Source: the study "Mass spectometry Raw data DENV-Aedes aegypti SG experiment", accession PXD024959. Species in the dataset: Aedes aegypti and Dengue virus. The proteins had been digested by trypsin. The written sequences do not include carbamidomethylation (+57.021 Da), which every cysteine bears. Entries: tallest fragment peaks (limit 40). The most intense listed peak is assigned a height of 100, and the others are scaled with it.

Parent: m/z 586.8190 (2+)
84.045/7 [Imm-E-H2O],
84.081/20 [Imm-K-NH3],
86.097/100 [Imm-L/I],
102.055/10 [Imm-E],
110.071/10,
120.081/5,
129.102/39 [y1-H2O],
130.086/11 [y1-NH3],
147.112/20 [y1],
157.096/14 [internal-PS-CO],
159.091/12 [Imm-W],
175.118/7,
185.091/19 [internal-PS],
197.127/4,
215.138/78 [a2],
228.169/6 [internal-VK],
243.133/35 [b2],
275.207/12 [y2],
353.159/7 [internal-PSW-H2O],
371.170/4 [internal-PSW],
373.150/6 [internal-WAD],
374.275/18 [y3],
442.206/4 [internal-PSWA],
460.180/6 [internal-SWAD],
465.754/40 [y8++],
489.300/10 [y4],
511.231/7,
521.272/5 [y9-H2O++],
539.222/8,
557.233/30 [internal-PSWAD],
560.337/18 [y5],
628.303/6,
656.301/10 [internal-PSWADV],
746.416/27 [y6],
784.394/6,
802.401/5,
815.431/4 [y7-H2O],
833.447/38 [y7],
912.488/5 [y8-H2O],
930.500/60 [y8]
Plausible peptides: {"IEPSWADVKK": "tentative", "LEPSWADVKK": "tentative"}
Mass alone cannot separate the I and L versions.